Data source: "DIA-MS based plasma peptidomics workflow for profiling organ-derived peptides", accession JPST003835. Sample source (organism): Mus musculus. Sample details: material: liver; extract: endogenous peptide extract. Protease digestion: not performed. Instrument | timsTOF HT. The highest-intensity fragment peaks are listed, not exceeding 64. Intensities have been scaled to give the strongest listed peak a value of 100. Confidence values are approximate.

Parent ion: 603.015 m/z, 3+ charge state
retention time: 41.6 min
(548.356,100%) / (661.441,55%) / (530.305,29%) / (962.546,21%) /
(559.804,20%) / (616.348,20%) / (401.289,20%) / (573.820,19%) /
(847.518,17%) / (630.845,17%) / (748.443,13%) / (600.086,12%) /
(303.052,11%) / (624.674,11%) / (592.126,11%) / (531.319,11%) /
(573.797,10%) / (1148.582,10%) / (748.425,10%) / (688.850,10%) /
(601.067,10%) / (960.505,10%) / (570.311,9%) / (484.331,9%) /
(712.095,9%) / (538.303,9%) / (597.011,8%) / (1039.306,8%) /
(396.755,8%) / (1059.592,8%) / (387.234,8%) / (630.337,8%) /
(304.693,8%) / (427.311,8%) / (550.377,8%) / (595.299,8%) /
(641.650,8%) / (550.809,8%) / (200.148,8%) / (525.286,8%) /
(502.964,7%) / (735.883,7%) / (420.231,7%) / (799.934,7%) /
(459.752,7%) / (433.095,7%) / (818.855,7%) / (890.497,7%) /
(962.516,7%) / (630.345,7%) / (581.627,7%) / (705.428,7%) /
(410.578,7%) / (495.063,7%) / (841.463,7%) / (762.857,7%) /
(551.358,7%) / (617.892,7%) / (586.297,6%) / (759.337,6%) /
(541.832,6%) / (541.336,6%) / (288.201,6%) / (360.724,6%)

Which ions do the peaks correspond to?
288.20  y2 +LR
401.29  y3 +L
548.36  y4 +F
661.44  y5 +I
847.52  y6 +W
962.55  y7 +D
1059.59  y8 +P
530.31  y8²⁺
427.31  b4
484.33  b5 +G
748.44  b7 +YT
960.51  b9 +PD
573.80  b10²⁺ +W
630.35  b11²⁺ +I
531.32  y4-NH3
597.01  precursor-H2O³⁺

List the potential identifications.
AKKVGYTPDWIFLLR (almost certain)

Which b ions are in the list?
b4, b5, b7, b9, b10 and b11.

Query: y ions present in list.
y2, y3, y4, y5, y6, y7 and y8.

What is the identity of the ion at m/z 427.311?
What appears at m/z 427.311 is b4, namely the first 4 residues (AKKV), charge 1+.

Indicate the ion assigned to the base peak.
The annotation at m/z 548.356 is y4, which stands for the last 4 residues (FLLR), charge 1+.